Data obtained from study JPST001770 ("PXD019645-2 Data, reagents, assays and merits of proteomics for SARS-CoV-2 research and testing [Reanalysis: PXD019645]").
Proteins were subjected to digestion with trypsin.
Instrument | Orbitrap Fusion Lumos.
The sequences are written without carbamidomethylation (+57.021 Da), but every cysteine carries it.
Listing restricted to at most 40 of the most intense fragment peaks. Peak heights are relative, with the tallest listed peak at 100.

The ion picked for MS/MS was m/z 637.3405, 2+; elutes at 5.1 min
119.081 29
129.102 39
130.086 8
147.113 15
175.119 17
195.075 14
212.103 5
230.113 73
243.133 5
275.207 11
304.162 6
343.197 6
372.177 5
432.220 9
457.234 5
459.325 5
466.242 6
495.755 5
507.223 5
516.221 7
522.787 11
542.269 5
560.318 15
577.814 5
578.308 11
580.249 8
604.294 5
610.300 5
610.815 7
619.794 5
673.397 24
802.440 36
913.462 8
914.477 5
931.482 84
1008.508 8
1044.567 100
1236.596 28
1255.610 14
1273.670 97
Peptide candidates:
1. TQIEELKQER (confident)
Modifications: none
Formula: C53H92N16O20
Bonds covered: 8 of 9
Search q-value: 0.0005
Stretches of unproven order: T1-Q2
Fragment ions:
119.081 29 n/a
129.102 39 n/a
130.086 8 n/a
147.113 15 n/a
175.119 17 y1
195.075 14 n/a
212.103 5 b2-H2O
230.113 73 b2
243.133 5 int IE
275.207 11 n/a
304.162 6 y2
343.197 6 b3
372.177 5 int IEE
432.220 9 y3
457.234 5 n/a
459.325 5 n/a
466.242 6 y7^2+
495.755 5 n/a
507.223 5 n/a
516.221 7 n/a
522.787 11 y8^2+
542.269 5 n/a
560.318 15 y4
577.814 5 y9-H2O^2+
578.308 11 y9-NH3^2+
580.249 8 n/a
604.294 5 n/a
610.300 5 n/a
610.815 7 n/a
619.794 5 n/a
673.397 24 y5
802.440 36 y6
913.462 8 n/a
914.477 5 n/a
931.482 84 y7
1008.508 8 n/a
1044.567 100 y8
1236.596 28 n/a
1255.610 14 n/a
1273.670 97 precursor